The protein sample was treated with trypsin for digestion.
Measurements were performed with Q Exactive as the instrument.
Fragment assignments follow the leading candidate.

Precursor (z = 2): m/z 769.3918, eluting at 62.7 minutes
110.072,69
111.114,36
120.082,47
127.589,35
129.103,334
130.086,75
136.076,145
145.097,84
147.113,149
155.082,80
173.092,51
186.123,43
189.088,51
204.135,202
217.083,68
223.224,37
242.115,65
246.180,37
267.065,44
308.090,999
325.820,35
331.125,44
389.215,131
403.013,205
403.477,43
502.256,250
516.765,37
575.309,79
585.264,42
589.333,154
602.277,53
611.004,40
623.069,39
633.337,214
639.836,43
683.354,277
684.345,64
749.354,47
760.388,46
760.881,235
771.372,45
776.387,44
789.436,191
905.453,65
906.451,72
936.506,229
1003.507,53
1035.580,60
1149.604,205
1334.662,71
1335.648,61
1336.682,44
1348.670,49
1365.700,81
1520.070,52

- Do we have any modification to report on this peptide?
  No, nothing to report.

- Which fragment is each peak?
  147.113: y1+, 204.135: y2+, 389.215: y4+, 633.337: y6+, 789.436: y7+, 936.506: y8+, 1035.580: y9+, 1149.604: y10+, 575.309: y10++, 639.836: y11++, 1365.700: y12+, 683.354: y12++, 173.092: b2+, 602.277: b6+, 749.354: b7+, 905.453: b8+, 1334.662: b12+, 129.103: y1-H2O+, 130.086: y1-NH3+, 186.123: y2-H2O+, 1348.670: y12-NH3+, 155.082: b2-H2O+, 242.115: b3-H2O+, 145.097: a2+, 760.388: precursor-H2O++, 760.881: precursor-NH3++, 189.088: int. TS, 217.083: int. SE, 331.125: int. SEN, 120.082: Imm-F, 906.451: b8+ 13C

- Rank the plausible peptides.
  #1 ATSENVFRPFGQGK (confidence 0.99)